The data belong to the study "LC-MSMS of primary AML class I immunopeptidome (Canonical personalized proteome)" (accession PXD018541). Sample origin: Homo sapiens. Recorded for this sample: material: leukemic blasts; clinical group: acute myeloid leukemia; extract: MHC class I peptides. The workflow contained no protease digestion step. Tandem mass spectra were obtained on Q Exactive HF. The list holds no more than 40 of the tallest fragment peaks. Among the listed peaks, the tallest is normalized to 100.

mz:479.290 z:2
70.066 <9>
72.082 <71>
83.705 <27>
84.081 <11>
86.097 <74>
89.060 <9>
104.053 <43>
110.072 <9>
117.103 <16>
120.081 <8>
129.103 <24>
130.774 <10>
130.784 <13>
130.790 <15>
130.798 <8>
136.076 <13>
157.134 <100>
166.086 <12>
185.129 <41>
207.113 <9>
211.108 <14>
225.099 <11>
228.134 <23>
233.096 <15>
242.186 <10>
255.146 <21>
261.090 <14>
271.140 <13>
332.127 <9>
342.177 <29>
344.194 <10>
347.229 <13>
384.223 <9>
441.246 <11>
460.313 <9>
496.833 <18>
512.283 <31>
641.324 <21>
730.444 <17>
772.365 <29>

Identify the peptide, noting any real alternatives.
VQNGVLKSL
Confidence: firm
Alternative assignments: -

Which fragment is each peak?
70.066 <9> [?]
72.082 <71> [imm V]
83.705 <27> [?]
84.081 <11> [imm K-NH3]
86.097 <74> [imm L/I]
89.060 <9> [?]
104.053 <43> [?]
110.072 <9> [?]
117.103 <16> [?]
120.081 <8> [?]
129.103 <24> [?]
130.774 <10> [?]
130.784 <13> [?]
130.790 <15> [?]
130.798 <8> [?]
136.076 <13> [?]
157.134 <100> [?]
166.086 <12> [?]
185.129 <41> [?]
207.113 <9> [?]
211.108 <14> [b2-NH3]
225.099 <11> [?]
228.134 <23> [b2]
233.096 <15> [?]
242.186 <10> [?]
255.146 <21> [?]
261.090 <14> [?]
271.140 <13> [NGV internal]
332.127 <9> [?]
342.177 <29> [b3]
344.194 <10> [?]
347.229 <13> [y3]
384.223 <9> [NGVL internal]
441.246 <11> [?]
460.313 <9> [y4]
496.833 <18> [?]
512.283 <31> [?]
641.324 <21> [?]
730.444 <17> [y7]
772.365 <29> [?]

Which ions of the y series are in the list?
y3, y4 and y7.

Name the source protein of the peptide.
Splicing factor 3B subunit 1 (SF3B1, O75533), residues 1143 to 1151.

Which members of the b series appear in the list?
b2 and b3.